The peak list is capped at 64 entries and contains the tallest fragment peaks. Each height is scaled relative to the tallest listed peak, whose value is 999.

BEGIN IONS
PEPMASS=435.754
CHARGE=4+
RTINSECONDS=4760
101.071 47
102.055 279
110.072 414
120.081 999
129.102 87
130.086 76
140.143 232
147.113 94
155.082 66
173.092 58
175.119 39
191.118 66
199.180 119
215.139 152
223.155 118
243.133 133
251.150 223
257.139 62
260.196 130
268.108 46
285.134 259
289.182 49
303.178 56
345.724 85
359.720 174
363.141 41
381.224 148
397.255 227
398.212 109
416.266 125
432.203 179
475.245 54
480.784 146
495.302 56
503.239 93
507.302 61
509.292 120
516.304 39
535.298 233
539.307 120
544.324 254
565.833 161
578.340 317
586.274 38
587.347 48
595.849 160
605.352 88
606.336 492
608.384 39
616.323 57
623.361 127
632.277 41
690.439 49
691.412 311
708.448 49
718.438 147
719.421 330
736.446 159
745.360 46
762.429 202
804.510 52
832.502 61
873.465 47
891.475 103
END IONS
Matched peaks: 147.113 is y1+, 260.196 is y2+, 397.255 is y3+, 544.324 is y4+, 762.429 is y6+, 891.475 is y7+, 495.302 is b4+, 623.361 is b6+, 736.446 is b7+, 129.102 is y1-H2O+, 130.086 is y1-NH3+, 873.465 is y7-H2O+, 381.224 is b3-NH3+, 191.118 is b3-NH3++, 535.298 is b5-NH3+, 605.352 is b6-H2O+, 606.336 is b6-NH3+, 303.178 is b6-H2O++, 718.438 is b7-H2O+, 719.421 is b7-NH3+, 359.720 is b7-H2O++, 832.502 is b8-NH3+, 416.266 is b8-H2O++, 480.784 is b9-H2O++, 516.304 is b10-H2O++, 101.071 is a1+, 708.448 is a7+, 155.082 is int. PG, 215.139 is int. LE-CO, 223.155 is int. HL-CO, 243.133 is int. LE, 251.150 is int. HL, 257.139 is int. FH-CO, 285.134 is int. FH, 432.203 is int. FFH, 503.239 is int. AFFH, 102.055 is Imm-E, 110.072 is Imm-H, 120.081 is Imm-F
First choice: QLRPGALLEAFFHLK (0.99)
Calculated mass: 1738.9883 Da
Intensity explained: 73%
Cleavages seen: 9 of 14
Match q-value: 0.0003
Observed mass: 1738.987 Da
Order taken from the database: Q1-P4, G5-A6, A10-F11

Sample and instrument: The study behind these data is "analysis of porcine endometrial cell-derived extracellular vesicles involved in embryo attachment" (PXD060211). Source species: Sus scrofa domesticus. Sample details: strain: primary endometrial cells; material: extracellular vesicles from cell culture medium; medium: DMEM without fetal bovine serum. The digesting enzyme was trypsin. The data come from Q Exactive.